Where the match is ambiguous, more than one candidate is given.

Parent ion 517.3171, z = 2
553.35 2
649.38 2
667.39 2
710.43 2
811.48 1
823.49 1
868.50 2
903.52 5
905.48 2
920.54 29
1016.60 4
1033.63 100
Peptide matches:
#1 IPRNPAPRL: 99%
Modified residues: none
Molecular formula: C46H80N16O11
Theoretical neutral mass: 1032.6192 Da
Share of listed intensity explained: 92%
Cleavages seen: 5 of 8
Species: Homo sapiens
Residues the ladder does not order: P5-A6, P7-L9
Fragment assignments: 1033.63 -> p | 920.54 -> y8 | 903.52 -> y8-NH3 | 649.38 -> b6 | 667.39 -> y6 | 553.35 -> y5 | 823.49 -> y7

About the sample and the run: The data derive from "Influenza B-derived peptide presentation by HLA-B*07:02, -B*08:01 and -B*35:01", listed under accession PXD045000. The origin of the sample is Homo sapiens. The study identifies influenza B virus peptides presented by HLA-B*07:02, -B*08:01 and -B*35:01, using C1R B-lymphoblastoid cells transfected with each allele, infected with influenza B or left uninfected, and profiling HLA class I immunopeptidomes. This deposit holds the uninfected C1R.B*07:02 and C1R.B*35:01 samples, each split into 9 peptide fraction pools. Recorded for this sample: strain: C1R.B*07:02; material: B-lymphoblastoid cells; genotype: transfected with HLA-B*07:02; treatment: uninfected; extract: HLA class I peptides immunopurified with W6/32 antibody; fraction: pool 3. The workflow contained no protease digestion step. Recorded on Q Exactive.